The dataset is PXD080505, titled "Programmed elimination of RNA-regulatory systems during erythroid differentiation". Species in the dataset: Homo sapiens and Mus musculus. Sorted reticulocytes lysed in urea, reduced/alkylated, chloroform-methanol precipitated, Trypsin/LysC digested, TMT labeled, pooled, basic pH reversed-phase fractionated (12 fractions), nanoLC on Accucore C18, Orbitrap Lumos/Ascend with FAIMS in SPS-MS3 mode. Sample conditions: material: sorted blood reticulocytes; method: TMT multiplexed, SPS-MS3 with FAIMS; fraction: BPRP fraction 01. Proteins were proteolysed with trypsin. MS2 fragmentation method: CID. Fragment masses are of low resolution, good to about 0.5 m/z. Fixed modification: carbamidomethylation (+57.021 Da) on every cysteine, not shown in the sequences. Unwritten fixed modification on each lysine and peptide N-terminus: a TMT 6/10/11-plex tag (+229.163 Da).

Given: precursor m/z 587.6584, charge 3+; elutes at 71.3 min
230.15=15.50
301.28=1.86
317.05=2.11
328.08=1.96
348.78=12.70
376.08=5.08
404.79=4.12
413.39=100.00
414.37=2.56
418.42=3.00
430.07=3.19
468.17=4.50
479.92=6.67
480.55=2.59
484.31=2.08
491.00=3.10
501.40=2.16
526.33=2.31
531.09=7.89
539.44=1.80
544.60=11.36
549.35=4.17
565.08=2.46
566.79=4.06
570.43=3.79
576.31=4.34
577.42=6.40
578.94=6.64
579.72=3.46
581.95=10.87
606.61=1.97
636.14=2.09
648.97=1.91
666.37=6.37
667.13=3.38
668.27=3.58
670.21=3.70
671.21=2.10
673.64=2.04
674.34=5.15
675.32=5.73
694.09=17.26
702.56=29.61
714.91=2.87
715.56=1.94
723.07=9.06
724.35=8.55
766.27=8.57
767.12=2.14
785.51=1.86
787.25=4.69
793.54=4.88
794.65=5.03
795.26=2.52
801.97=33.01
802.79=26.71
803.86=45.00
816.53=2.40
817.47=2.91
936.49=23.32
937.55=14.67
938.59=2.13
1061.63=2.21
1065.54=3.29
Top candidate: SLFFPDEAINK, carrying a sodium ion in place of a proton (+21.982 Da) at an undetermined site
Confidence in the match: 0.90
Peak labels:
y1: 376.08
y4: 674.34
y5(2+): 413.39
y9(2+): 666.37
y10(2+): 723.07
b1: 317.05
b2: 430.07
b3: 577.42
b4: 724.35
b6: 936.49
b7(2+): 544.60
a3: 549.35
parent-H2O(3+): 581.95
b6+i: 937.55